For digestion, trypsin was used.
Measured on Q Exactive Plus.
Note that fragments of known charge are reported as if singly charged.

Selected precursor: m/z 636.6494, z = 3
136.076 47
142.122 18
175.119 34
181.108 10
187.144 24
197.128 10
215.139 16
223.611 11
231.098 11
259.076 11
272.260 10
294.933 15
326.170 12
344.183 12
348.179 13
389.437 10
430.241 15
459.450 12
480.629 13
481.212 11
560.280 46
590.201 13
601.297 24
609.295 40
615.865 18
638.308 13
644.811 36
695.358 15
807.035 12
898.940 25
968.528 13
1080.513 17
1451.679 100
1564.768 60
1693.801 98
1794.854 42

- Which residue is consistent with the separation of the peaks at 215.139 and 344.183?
  The gap equals 129.044 and corresponds to glutamate (E), which has a residue mass of 129.043.

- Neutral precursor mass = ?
  1906.926 Da, found by subtracting 1.00728 from the m/z and multiplying the difference by 3.

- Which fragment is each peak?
  175.119 y1, 430.241 y4, 695.358 y6, 348.179 y6 2+, 1080.513 y10, 609.295 y11 2+, 644.811 y12 2+, 1451.679 y13, 1564.768 y14, 1693.801 y15, 1794.854 y16, 215.139 b2, 344.183 b3, 197.128 b2-H2O, 326.170 b3-H2O, 187.144 a2, 231.098 internal TE, 136.076 imm Y

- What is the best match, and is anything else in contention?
  * LTEIYAHAQADHQSPAR | confident, 99%